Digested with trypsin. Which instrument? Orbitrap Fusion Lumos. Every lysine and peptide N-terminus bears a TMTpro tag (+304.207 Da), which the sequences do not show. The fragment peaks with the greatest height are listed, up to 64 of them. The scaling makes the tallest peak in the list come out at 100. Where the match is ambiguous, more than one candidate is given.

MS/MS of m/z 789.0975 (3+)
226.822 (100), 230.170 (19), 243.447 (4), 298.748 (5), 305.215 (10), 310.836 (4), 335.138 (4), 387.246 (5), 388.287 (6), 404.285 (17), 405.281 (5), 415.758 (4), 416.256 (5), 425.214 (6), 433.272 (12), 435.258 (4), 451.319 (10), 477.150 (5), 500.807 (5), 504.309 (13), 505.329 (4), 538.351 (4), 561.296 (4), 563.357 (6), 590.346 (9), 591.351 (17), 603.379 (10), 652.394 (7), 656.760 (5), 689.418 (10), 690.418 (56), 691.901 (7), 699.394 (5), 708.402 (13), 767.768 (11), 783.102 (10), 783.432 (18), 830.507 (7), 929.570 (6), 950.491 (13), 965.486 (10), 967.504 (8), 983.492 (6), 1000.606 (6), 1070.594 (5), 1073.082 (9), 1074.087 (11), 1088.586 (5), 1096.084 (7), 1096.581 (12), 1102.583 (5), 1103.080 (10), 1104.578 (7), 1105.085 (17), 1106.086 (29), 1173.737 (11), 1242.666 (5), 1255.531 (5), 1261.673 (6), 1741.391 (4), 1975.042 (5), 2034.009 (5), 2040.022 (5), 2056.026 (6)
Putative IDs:
* QAVTMDKP[Oxidation]FLNAYSR (prob. 0.70)
Neutral mass: 2364.271 Da
Fragment assignments:
305.215  whole tag
405.281  a(1)
425.214  y(3)
433.272  b(1)
504.309  b(2)
603.379  b(3)
691.901  b(7)²⁺
699.394  y(9)-H2O²⁺
708.402  y(9)²⁺
783.102  precursor-H2O³⁺
783.432  precursor-H2O³⁺+i
950.491  b(6)
965.486  y(8)-H2O
983.492  y(8)
1096.084  b(14)²⁺
1096.581  b(14)²⁺+i